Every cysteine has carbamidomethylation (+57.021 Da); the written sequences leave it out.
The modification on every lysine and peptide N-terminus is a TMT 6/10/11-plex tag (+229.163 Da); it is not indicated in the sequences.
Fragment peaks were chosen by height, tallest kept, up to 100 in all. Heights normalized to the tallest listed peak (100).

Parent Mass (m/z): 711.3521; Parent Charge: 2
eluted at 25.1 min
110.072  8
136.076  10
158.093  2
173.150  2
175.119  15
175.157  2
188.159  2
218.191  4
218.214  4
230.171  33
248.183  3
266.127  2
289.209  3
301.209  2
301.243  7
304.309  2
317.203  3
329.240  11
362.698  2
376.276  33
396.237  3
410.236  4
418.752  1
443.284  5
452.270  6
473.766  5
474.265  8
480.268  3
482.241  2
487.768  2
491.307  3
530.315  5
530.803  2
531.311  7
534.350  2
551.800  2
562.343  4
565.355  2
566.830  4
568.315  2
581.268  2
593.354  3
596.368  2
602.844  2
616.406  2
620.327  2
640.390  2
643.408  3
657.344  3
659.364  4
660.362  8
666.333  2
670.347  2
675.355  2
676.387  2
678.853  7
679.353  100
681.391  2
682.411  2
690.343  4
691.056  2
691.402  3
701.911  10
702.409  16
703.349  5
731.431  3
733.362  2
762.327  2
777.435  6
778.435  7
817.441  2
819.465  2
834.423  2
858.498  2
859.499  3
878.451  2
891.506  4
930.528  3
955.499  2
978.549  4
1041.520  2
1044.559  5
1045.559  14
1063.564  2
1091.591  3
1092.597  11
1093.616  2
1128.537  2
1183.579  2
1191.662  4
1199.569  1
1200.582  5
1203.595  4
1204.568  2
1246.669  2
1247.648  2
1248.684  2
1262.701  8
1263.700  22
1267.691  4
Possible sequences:
1. SYLM[+15.9949]TNYER (0.90)
Mods: oxidation on M4
Molecular formula: C59[13C]4H97N14[15N]O20S
Mass error: +2.6 ppm
Explained intensity: 34%
Bond coverage: 5 of 8
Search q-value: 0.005
Protein: gamma-glutamylcyclotransferase (Ggct, D3ZPV8)
Location: 134-142
Observed mass: 1420.690 Da
Order not shown by the fragments: M4-T5, N6-E8
Fragment annotation:
| m/z | ion |
|---|---|
| 136.076 | immonium Y |
| 158.093 | y1-NH3 |
| 175.119 | y1 |
| 230.171 | intact tag |
| 289.209 | a1 |
| 317.203 | b1 |
| 452.270 | a2 |
| 480.268 | b2 |
| 565.355 | a3 |
| 581.268 | y4 |
| 593.354 | b3 |
| 676.387 | b4-CH4SO |
| 679.353 | precursor-CH4SO^2+ |
| 1183.579 | b8-CH4SO |
Likely also present: VNSLSQADK, 2+, precursor 710.42. Ions: y1 376.276, b2 443.284, y2 491.307, b3 530.315, y3 562.343, y5 777.435, b8 1044.559, y8 1091.591

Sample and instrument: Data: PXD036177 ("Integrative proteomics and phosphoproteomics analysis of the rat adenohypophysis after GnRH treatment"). In terms of species, the sample is from Rattus norvegicus. Conditions of this sample: material: adenohypophysis; multiplexed conditions: negative control and GnRH (gonadorelin) treated. Cleavage enzyme: trypsin. MS2 spectra: HCD, acquired on Q Exactive HF.